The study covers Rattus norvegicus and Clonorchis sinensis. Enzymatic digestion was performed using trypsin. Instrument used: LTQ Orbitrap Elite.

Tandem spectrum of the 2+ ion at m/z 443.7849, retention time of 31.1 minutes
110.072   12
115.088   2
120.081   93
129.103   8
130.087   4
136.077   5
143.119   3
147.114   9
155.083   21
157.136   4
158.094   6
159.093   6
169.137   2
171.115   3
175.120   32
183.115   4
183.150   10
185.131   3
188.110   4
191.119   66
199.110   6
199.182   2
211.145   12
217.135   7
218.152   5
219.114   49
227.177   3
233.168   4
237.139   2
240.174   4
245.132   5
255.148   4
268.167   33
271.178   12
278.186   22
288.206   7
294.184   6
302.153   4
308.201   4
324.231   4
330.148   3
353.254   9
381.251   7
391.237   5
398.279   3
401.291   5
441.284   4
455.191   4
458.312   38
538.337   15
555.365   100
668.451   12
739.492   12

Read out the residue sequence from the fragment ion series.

The precursor ion (m/z 443.7849, charge 2+) has a neutral mass of 885.555 Da.

The y series goes from the C-terminus, and its starting value is water plus a proton (19.018):
y1 175.120: +156.102 = R
y2 288.206: +113.086 = L/I
y3 401.291: +113.085 = L/I
y4 458.312: +57.021 = G
y5 555.365: +97.053 = P
y6 668.451: +113.086 = L/I
y7 739.492: +71.041 = A
Subtract the last y ion from the whole peptide (MH+): 147.07 = F

It matches FALPGLLR, which is 885.544 Da by calculation. The ladders do not distinguish L from I.

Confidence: 99%
Fragment annotation: y5+ = 555.365, imm F = 120.081, a2+ = 191.119, b2+ = 219.114, y4+ = 458.312, internal LPG = 268.167, y1+ = 175.120, y5++ = 278.186, internal PG = 155.083, y5-NH3+ = 538.337, y6+ = 668.451, y2-NH3+ = 271.178, y7+ = 739.492, internal LP = 211.145, internal LP-CO = 183.150, internal LPGL = 381.251, y2+ = 288.206, y1-NH3+ = 158.094, y3+ = 401.291, internal AL-CO = 157.136, y4-NH3+ = 441.284, internal GL = 171.115, internal GL-CO = 143.119, internal AL = 185.131, internal LL = 227.177, internal LL-CO = 199.182